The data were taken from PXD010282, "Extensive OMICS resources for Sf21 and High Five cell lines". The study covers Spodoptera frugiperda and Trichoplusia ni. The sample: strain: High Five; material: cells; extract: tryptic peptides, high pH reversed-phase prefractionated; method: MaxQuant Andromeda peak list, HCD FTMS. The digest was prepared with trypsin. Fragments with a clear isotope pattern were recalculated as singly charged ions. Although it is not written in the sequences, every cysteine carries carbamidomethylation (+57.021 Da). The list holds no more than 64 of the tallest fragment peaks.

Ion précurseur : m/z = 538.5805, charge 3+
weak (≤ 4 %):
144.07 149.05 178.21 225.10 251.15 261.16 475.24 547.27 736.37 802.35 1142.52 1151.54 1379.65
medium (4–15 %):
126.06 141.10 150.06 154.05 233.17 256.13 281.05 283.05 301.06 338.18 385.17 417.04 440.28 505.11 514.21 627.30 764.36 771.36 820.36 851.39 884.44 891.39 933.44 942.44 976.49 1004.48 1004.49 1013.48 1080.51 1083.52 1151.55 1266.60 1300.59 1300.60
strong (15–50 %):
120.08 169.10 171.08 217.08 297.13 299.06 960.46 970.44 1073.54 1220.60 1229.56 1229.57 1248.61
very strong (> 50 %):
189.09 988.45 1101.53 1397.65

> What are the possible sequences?
SEPASEELHSHLFM (prob. 99%)

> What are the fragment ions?
150.06,y1
297.13,y2
547.27,y4
771.36,y6
884.44,y7
1013.48,y8
1142.52,y9
1229.56,y10
1300.60,y11
1397.65,y12
217.08,b2
385.17,b4
1379.65,y12-18
189.09,a2
256.13,int PAS
338.18,int LHS
475.24,int LHSH
514.21,int PASEE
627.30,int PASEEL
120.08,immonium F